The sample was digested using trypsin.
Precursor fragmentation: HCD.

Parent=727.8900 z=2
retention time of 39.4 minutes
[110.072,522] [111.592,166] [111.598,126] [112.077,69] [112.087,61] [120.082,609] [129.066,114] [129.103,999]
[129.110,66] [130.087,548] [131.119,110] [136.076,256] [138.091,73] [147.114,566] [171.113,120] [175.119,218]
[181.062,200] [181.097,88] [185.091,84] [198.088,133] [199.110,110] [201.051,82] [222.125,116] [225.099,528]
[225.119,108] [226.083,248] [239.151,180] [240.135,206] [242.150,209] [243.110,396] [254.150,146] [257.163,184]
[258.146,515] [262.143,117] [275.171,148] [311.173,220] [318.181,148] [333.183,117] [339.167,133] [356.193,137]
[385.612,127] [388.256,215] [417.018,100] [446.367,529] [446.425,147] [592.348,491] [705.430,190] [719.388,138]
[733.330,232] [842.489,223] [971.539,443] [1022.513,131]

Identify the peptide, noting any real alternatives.
QNIQEHLGFLQK
Confidence: 99%

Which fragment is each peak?
immonium H at 110.072, immonium F at 120.082, y1-H2O at 129.103, y1-NH3 at 130.087, y1 at 147.114, int. LG at 171.113, b2-H2O at 225.099, b2-NH3 at 226.083, int. IQ at 242.150, b2 at 243.110, y2-H2O at 257.163, y2-NH3 at 258.146, y2 at 275.171, int. LGF at 318.181, b3-NH3 at 339.167, b3 at 356.193, y3 at 388.256, y5 at 592.348, y6 at 705.430, b6-NH3 at 733.330, y7 at 842.489, y8 at 971.539

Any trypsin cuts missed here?
None were missed.

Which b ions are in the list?
b2 and b3.

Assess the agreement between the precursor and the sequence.
theoretical_mz=727.8912; error=-1.6 ppm.